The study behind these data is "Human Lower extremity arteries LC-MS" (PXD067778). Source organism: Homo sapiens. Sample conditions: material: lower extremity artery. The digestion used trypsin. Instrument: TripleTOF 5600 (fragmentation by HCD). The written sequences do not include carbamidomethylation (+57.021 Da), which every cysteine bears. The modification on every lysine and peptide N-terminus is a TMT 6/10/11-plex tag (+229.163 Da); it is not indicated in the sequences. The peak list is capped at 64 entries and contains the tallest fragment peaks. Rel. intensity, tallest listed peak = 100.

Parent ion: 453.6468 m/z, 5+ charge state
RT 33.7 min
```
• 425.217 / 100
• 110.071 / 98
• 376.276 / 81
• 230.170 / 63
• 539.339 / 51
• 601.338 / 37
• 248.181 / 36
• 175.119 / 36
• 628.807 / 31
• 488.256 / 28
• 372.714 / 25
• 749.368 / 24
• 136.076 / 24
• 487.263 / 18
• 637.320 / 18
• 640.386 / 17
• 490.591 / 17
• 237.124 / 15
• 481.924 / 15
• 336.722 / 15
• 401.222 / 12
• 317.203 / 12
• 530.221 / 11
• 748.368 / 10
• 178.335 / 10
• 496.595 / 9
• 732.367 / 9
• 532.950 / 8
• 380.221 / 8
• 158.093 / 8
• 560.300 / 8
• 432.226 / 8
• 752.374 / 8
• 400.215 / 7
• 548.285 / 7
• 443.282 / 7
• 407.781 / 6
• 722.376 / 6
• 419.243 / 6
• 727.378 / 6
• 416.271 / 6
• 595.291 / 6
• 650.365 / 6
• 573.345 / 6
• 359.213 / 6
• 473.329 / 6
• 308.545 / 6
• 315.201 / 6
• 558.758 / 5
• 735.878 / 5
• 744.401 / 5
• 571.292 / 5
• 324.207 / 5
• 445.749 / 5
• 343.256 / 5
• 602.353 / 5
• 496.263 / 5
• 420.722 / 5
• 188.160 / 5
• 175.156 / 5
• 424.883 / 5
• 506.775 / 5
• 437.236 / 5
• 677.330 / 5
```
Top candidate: SVGRDEREDITHTYK (99%)
Mods: only the fixed ones
Monoisotopic mass: 2263.1963 Da
Intensity explained: 56%
Bond coverage: 10 of 14
Protein's organism: Homo sapiens
Measured neutral mass: 2263.198 Da
Annotated peaks:
376.276 y1
539.339 y2
640.386 y3
317.203 b1
416.271 b2
315.201 b4(2+)
372.714 b5(2+)
437.236 b6(2+)
637.320 b9(2+)
425.217 b9(3+)
496.595 b11(3+)
380.221 y4-H2O(2+)
506.775 b7-NH3(2+)
571.292 b8-NH3(2+)
628.807 b9-NH3(2+)
735.878 b11-NH3(2+)
530.221 internal DERE
110.071 Imm-H
136.076 Imm-Y
230.170 tag ion